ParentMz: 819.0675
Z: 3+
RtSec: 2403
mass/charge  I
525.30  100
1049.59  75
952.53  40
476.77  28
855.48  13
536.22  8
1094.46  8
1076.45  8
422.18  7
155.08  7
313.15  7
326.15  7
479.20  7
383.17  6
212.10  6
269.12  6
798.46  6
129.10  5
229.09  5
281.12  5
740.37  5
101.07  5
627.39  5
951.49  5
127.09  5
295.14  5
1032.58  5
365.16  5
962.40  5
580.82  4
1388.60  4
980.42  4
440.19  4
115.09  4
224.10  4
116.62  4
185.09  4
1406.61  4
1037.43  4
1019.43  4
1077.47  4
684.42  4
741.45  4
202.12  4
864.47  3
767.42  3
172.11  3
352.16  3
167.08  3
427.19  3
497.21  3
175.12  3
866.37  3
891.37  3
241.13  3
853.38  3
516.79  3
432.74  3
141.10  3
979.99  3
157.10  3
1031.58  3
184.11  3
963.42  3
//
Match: no reliable match

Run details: The study covers Escherichia coli and Homo sapiens. Experimental condition: strain: HEK-293; material: cells; method: Q Exactive, data-dependent HCD, unlabeled. The proteins had been digested by trypsin. Fragmentation mode: HCD.